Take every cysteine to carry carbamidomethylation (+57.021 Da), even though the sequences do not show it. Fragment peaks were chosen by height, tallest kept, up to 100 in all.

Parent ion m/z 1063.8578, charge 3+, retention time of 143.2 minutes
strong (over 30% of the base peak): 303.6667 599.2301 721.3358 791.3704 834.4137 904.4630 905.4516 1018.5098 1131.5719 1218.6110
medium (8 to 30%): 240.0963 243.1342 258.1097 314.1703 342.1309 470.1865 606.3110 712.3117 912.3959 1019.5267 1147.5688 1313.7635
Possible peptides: {"LIFADCAINIEPDEQELAEIAIN(deam)TADTAK": 0.90}
PTMs: deamidation on N23; Chemical formula: C138H221N33O51S; Matched intensity: 81%; Bond coverage: 10 of 28; Species: Streptococcus mutans; Order not shown by the fragments: L1-A7, E11-L17, E19-I20, T24-K29
Fragment ions: {"internal IE": 243.13, "internal ELA": 314.17, "internal PDEQ": 470.19, "internal PDEQE": 599.23, "y6": 606.31, "internal PDEQEL": 712.31, "y7": 721.34, "b7": 791.37, "y8": 834.41, "b8": 904.46, "y9": 905.45, "b9": 1018.51, "b10": 1131.57, "y11": 1147.57, "y12": 1218.61}

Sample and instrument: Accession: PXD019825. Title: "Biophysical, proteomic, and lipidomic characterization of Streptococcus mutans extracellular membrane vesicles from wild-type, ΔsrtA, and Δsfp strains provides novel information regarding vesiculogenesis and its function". The origin of the sample is Streptococcus mutans serotype C. Sample details: material: cytoplasmic membrane; medium: Terleckyj defined medium; genotype: wild type. enzyme=trypsin. These spectra were measured on Q Exactive HF.